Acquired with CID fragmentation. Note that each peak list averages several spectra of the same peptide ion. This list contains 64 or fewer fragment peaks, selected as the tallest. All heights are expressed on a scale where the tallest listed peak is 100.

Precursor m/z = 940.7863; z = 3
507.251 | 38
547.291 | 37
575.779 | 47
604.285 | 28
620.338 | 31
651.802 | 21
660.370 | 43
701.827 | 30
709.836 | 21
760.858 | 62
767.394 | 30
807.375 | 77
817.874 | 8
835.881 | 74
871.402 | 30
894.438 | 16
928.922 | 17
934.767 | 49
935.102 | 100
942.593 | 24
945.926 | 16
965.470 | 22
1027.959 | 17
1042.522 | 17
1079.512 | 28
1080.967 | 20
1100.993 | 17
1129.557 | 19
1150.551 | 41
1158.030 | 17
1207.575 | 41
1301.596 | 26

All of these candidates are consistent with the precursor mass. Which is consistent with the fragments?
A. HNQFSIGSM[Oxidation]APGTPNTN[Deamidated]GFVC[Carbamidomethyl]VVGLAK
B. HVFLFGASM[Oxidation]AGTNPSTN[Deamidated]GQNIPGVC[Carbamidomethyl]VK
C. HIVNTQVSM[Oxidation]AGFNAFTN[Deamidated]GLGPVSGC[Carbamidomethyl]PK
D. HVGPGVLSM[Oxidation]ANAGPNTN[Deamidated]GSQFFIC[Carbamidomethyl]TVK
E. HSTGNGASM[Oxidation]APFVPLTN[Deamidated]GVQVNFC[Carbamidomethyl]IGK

Candidate D: HVGPGVLSM[Oxidation]ANAGPNTN[Deamidated]GSQFFIC[Carbamidomethyl]TVK.

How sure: 98%
Interpreted peaks: p-NH3+++ (935.102), y14++ (807.375), y15++ (835.881), p-H2O+++ (934.767), b12++ (575.779), b7+ (660.370), b13+ (1207.575), b12+ (1150.551), y4+ (507.251), b6+ (547.291), y5+ (620.338), y16++ (871.402), y12++ (701.827), y6+ (767.394), b13++ (604.285), b11+ (1079.512), y11+ (1301.596), b10+ (965.470), b15++ (709.836), y20++ (1080.967), y9+ (1129.557), b22++ (1100.993), y8+ (1042.522), b9+ (894.438), b17++ (817.874)